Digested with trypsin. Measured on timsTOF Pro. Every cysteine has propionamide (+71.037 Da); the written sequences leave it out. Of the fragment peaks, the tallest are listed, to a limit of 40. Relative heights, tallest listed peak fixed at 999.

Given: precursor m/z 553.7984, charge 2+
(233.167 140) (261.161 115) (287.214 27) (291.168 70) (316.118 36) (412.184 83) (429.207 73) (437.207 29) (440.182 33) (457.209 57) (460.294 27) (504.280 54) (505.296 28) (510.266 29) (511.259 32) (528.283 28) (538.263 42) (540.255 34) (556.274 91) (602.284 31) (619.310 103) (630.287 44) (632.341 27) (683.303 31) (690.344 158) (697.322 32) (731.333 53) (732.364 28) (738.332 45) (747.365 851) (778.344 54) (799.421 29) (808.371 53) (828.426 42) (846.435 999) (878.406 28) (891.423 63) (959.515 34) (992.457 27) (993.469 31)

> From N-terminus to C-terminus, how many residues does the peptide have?
Residue count: 11.

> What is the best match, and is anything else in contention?
FIVGADNVGSK
Confidence: firm, 99%
Also possible: nothing close

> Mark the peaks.
233.167 a2, 261.161 b2, 291.168 y3, 504.280 y5, 602.284 y6-NH3, 619.310 y6, 690.344 y7, 747.365 y8, 828.426 y9-H2O, 846.435 y9, 959.515 y10

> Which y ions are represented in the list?
y3, y5, y6, y7, y8, y9 and y10.